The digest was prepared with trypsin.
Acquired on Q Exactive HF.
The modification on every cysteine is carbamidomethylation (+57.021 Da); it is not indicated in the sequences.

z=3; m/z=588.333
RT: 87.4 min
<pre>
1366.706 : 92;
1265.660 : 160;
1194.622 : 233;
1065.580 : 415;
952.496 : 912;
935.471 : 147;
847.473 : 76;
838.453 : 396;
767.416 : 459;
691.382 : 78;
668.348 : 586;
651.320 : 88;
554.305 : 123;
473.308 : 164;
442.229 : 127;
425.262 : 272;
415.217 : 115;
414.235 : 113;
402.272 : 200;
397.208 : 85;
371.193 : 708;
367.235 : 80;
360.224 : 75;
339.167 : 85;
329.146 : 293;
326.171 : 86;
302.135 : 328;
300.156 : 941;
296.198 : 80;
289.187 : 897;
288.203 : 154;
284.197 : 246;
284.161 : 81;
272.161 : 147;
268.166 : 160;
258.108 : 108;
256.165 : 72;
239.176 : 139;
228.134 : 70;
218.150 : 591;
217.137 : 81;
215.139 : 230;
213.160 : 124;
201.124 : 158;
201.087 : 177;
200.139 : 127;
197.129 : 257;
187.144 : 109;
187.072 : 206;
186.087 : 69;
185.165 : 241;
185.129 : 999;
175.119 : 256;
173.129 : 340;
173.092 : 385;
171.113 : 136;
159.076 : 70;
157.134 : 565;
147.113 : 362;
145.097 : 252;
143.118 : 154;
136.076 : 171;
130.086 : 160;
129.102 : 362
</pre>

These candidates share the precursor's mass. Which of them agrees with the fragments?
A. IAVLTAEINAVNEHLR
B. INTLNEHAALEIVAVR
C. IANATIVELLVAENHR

Best fit: A
The number of matched b and y ions is 14 for A, 2 for B and 3 for C.

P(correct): 0.99
Annotation:
185.13	b2
952.50	y8
668.35	y5
157.13	a2
767.42	y6
1065.58	y9
838.45	y7
302.14	internal TAE
425.26	y3
175.12	y1
284.20	b3
1194.62	y10
1265.66	y11
288.20	y2
935.47	y8-NH3
554.31	y4
415.22	internal LTAE
1366.71	y12
651.32	y5-NH3